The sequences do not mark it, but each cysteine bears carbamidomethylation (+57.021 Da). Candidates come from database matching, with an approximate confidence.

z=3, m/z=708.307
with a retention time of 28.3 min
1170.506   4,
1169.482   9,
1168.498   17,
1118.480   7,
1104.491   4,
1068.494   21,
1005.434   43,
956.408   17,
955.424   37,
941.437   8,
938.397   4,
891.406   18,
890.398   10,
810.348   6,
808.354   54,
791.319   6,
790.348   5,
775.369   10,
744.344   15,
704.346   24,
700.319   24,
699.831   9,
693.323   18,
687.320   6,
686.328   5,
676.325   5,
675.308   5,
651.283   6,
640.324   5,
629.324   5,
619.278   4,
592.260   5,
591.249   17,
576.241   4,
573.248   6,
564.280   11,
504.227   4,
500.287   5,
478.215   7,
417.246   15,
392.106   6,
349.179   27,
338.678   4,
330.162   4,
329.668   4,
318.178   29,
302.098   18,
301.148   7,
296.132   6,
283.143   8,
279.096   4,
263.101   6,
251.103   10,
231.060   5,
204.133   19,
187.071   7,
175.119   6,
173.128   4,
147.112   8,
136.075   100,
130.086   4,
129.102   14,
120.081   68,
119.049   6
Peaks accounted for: imm F at 120.08, y(1)-H2O at 129.10, y(1)-NH3 at 130.09, imm Y at 136.08, y(1) at 147.11, AD internal at 187.07, y(2) at 204.13, DD internal at 231.06, DY-CO internal at 251.10, FD internal at 263.10, DY internal at 279.10, b(5)++ at 296.13, y(3)-NH3 at 301.15, ADD internal at 302.10, y(3) at 318.18, y(4) at 417.25, y(8)++ at 478.22, y(5)-CH4SO at 500.29, b(4) at 504.23, y(5) at 564.28, b(5)-H2O at 573.25, b(10)-NH3++ at 576.24, b(5) at 591.25, y(6)-CH4SO at 629.32, y(6)-H2O at 675.31, b(6)-H2O at 686.33, b(6)-NH3 at 687.32, y(6) at 693.32, b(6) at 704.35, b(7) at 775.37, y(7)-H2O at 790.35, y(7)-NH3 at 791.32, y(7) at 808.35, y(14)++ at 810.35, b(8) at 890.40, y(8)-NH3 at 938.40, b(9)-CH4SO at 941.44, y(8) at 955.42, b(9) at 1005.43, b(10)-CH4SO at 1104.49, y(9) at 1118.48, b(10) at 1168.50
First choice: KNM(ox)NSIADDYFDEM(ox)VNGK
Match confidence: 99%
Competing matches: -
Modified residues: oxidation on M3 and oxidation on M14; Calculated monoisotopic mass: 2121.8983 Da; Explained intensity: 75%; Protein's organism: Bacillus subtilis; Order not fixed by the main ion series: K1-N4

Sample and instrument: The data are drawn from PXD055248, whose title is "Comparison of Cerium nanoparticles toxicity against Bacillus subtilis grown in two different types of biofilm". The sample was prepared from Bacillus subtilis. Recorded for this sample: strain: NCIB3610. The digestion used trypsin. Spectra from Q Exactive.